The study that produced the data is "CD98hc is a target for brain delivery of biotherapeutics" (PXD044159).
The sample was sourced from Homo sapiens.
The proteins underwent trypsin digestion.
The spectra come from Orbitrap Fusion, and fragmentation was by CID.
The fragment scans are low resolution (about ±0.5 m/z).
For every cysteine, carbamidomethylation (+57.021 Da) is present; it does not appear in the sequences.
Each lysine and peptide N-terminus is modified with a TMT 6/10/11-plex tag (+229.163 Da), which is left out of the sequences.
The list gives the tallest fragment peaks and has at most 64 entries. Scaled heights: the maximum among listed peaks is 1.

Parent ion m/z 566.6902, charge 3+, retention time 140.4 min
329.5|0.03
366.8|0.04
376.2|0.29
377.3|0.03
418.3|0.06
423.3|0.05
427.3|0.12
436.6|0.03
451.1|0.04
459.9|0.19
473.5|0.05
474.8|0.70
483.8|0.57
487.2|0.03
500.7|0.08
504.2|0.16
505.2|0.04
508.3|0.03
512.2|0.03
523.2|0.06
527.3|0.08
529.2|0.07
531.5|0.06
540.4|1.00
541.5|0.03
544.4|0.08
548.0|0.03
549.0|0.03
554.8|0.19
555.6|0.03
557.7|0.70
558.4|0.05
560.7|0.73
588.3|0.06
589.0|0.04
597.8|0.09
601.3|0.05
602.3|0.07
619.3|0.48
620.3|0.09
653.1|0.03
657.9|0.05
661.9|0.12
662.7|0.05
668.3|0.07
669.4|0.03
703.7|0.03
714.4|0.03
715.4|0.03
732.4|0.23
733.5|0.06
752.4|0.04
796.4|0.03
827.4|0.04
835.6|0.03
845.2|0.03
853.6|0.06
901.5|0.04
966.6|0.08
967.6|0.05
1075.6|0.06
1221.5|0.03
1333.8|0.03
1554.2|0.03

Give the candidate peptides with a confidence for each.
{"ALLPQTLLDQK": 0.99}

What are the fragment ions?
b8^2 at 540.4, p-H2O^3 at 560.7, b7-H2O^2 at 474.8, b7^2 at 483.8, y3 at 619.3, y1 at 376.2, y4 at 732.4, y2 at 504.2, b6^2 at 427.3, b10^2 at 661.9, y3 iso1 at 620.3, b9^2 at 597.8, b7 at 966.6, b3 at 527.3, y3-NH3 at 602.3, b6 at 853.6, y4 iso1 at 733.5, b6-H2O^2 at 418.3, y3-H2O at 601.3, y5^2 at 423.3, b7 iso1 at 967.6, y4^2 at 366.8, y2 iso1 at 505.2, b5 at 752.4, y4-NH3 at 715.4, b6-H2O at 835.6, y1 iso1 at 377.3, y4-H2O at 714.4